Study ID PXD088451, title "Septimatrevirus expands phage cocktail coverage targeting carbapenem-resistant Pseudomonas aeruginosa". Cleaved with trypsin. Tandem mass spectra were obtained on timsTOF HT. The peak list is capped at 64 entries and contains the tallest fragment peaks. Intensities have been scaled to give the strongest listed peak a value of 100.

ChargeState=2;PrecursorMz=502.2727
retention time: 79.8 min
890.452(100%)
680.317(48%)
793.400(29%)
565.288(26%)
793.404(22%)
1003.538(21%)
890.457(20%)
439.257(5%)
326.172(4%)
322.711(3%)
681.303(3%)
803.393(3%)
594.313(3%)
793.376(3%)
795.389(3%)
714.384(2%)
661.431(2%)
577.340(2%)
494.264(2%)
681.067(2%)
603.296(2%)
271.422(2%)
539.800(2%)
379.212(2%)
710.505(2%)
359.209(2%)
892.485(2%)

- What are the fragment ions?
  890.452 y7, 680.317 y5, 793.400 y6, 565.288 y4, 1003.538 prec, 439.257 b4, 326.172 internal-PLD, 379.212 y3

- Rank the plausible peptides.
  1. LPLDWFGR [very strong, 99%]

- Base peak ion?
  It is y7 at m/z 890.452: the last 7 residues (PLDWFGR), charge 1+.

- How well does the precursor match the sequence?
  Theoretical m/z = 502.2716, thus error = +2.1 ppm.

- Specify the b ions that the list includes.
  b4.

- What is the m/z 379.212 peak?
  Ion: y3. m/z: 379.212. Corresponds to the last 3 residues (FGR), charge 1+.